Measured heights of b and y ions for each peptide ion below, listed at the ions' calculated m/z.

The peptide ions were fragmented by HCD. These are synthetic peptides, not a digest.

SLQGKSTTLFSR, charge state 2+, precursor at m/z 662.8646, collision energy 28
m/z 175.1190 I 8 (y1)
m/z 201.1234 I 29 (b2)
m/z 262.1510 I 9 (y2)
m/z 329.1819 I 16 (b3)
m/z 386.2034 I 11 (b4)
m/z 409.2194 I 12 (y3)
m/z 470.2665 I 7 (y8++)
m/z 498.7773 I 10 (y9++)
m/z 514.2984 I 7 (b5)
m/z 522.3035 I 8 (y4)
m/z 562.8066 I 67 (y10++)
m/z 601.3304 I 7 (b6)
m/z 619.3486 I 21 (y11++)
m/z 623.3511 I 13 (y5)
m/z 724.3988 I 25 (y6)
m/z 803.4258 I 1 (b8)
m/z 811.4308 I 100 (y7)
m/z 916.5098 I 2 (b9)
m/z 939.5258 I 24 (y8)
m/z 996.5472 I 99 (y9)
m/z 1124.6058 I 28 (y10)

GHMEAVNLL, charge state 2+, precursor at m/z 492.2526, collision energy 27
m/z 132.1019 I 21 (y1)
m/z 195.0876 I 4 (b2)
m/z 245.1860 I 16 (y2)
m/z 313.1418 I 7 (b6++)
m/z 326.1281 I 5 (b3)
m/z 359.2289 I 1 (y3)
m/z 370.1632 I 6 (b7++)
m/z 426.7053 I 5 (b8++)
m/z 455.1707 I 7 (b4)
m/z 526.2078 I 30 (b5)
m/z 625.2762 I 39 (b6)
m/z 739.3192 I 100 (b7)
m/z 852.4033 I 25 (b8)

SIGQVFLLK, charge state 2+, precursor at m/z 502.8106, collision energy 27
m/z 147.1128 I 3 (y1)
m/z 201.1234 I 21 (b2)
m/z 258.1448 I 2 (b3)
m/z 260.1969 I 3 (y2)
m/z 373.2809 I 2 (y3)
m/z 374.2418 I 1 (y6++)
m/z 386.2034 I 1 (b4)
m/z 402.7525 I 1 (y7++)
m/z 459.2946 I 2 (y8++)
m/z 485.2718 I 1 (b5)
m/z 520.3494 I 5 (y4)
m/z 619.4178 I 8 (y5)
m/z 632.3402 I 1 (b6)
m/z 745.4243 I 1 (b7)
m/z 747.4763 I 4 (y6)
m/z 804.4978 I 100 (y7)
m/z 858.5084 I 1 (b8)
m/z 917.5818 I 1 (y8)

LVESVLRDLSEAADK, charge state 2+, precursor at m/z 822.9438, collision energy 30
m/z 147.1128 I 76 (y1)
m/z 213.1598 I 45 (b2)
m/z 262.1397 I 100 (y2)
m/z 333.1768 I 63 (y3)
m/z 342.2024 I 11 (b3)
m/z 404.2140 I 70 (y4)
m/z 429.2344 I 12 (b4)
m/z 456.7611 I 2 (b8++)
m/z 513.3031 I 3 (b9++)
m/z 528.3028 I 5 (b5)
m/z 533.2566 I 13 (y5)
m/z 556.8192 I 4 (b10++)
m/z 608.8303 I 3 (y11++)
m/z 620.2886 I 21 (y6)
m/z 621.3405 I 9 (b11++)
m/z 641.3868 I 2 (b6)
m/z 652.3463 I 47 (y12++)
m/z 656.8590 I 10 (b12++)
m/z 716.8676 I 43 (y13++)
m/z 733.3727 I 22 (y7)
m/z 749.8910 I 3 (b14++)
m/z 766.4017 I 22 (y14++)
m/z 797.4880 I 12 (b7)
m/z 848.3996 I 12 (y8)
m/z 912.5149 I 31 (b8)
m/z 1004.5007 I 9 (y9)
m/z 1025.5990 I 22 (b9)
m/z 1112.6310 I 17 (b10)
m/z 1117.5848 I 15 (y10)
m/z 1216.6532 I 5 (y11)
m/z 1241.6736 I 61 (b11)
m/z 1303.6852 I 12 (y12)
m/z 1312.7107 I 41 (b12)
m/z 1383.7478 I 55 (b13)
m/z 1432.7278 I 20 (y13)
m/z 1498.7748 I 59 (b14)

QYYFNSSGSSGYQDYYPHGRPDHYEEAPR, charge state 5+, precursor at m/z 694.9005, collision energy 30
m/z 292.1292 I 10 (b2)
m/z 343.2088 I 4 (y3)
m/z 451.2118 I 3 (y7++)
m/z 455.1925 I 12 (b3)
m/z 472.2514 I 4 (y4)
m/z 488.5640 I 4 (y12+++)
m/z 520.9149 I 18 (y13+++)
m/z 575.2693 I 4 (y14+++)
m/z 601.2940 I 4 (y5)
m/z 602.2609 I 4 (b4)
m/z 629.6238 I 4 (y15+++)
m/z 635.3022 I 2 (y10++)
m/z 663.8129 I 18 (y11++)
m/z 667.9661 I 10 (y16+++)
m/z 710.6523 I 8 (y17+++)
m/z 716.3038 I 4 (b5)
m/z 732.3423 I 9 (y12++)
m/z 765.0068 I 12 (y18+++)
m/z 780.8688 I 100 (y13++)
m/z 784.0139 I 20 (y19+++)
m/z 813.0246 I 10 (y20+++)
m/z 842.0353 I 3 (y21+++)
m/z 861.0424 I 10 (y22+++)
m/z 862.4004 I 28 (y14++)
m/z 901.4163 I 25 (y7)
m/z 943.9321 I 24 (y15++)
m/z 1001.4456 I 29 (y16++)
m/z 1065.4749 I 16 (y17++)
m/z 1175.5172 I 3 (y19++)

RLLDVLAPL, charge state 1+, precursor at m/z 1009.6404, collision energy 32
m/z 229.1547 I 7 (y2)
m/z 270.1924 I 3 (b2)
m/z 300.1918 I 2 (y3)
m/z 383.2765 I 7 (b3)
m/z 413.2758 I 2 (y4)
m/z 498.3035 I 100 (b4)
m/z 597.3719 I 13 (b5)
m/z 710.4559 I 15 (b6)
m/z 781.4930 I 32 (b7)
m/z 878.5458 I 3 (b8)

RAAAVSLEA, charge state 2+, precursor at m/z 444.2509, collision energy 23
m/z 219.0975 I 15 (y2)
m/z 228.1455 I 1 (b2)
m/z 235.1477 I 1 (b5++)
m/z 278.6637 I 5 (b6++)
m/z 299.1826 I 1 (b3)
m/z 332.1816 I 3 (y3)
m/z 335.2057 I 7 (b7++)
m/z 370.2197 I 3 (b4)
m/z 399.7271 I 6 (b8++)
m/z 419.2137 I 2 (y4)
m/z 469.2881 I 26 (b5)
m/z 556.3202 I 54 (b6)
m/z 660.3563 I 1 (y7)
m/z 669.4042 I 100 (b7)
m/z 798.4468 I 17 (b8)